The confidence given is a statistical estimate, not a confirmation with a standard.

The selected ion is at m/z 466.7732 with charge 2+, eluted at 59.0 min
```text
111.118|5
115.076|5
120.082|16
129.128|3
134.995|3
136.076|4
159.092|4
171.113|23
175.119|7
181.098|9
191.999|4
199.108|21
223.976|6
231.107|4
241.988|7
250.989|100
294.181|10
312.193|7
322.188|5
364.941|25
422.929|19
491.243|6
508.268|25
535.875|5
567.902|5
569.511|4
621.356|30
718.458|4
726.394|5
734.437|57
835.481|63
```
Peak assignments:
175.119: y1 +R
322.188: y2 +F
508.268: y3 +W
621.356: y4 +L
734.437: y5 +L
835.481: y6 +T
199.108: b2 +PT
312.193: b3 +L
491.243: y3-17
181.098: b2-18
294.181: b3-18
171.113: a2
120.082: Imm-F
159.092: Imm-W
Top hit: PTLLWFR [0.80]; alternatively PTIIWFR [0.20]
Neutral mass: 931.532 Da

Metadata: organism=Homo sapiens. Fragmentation mode: HCD.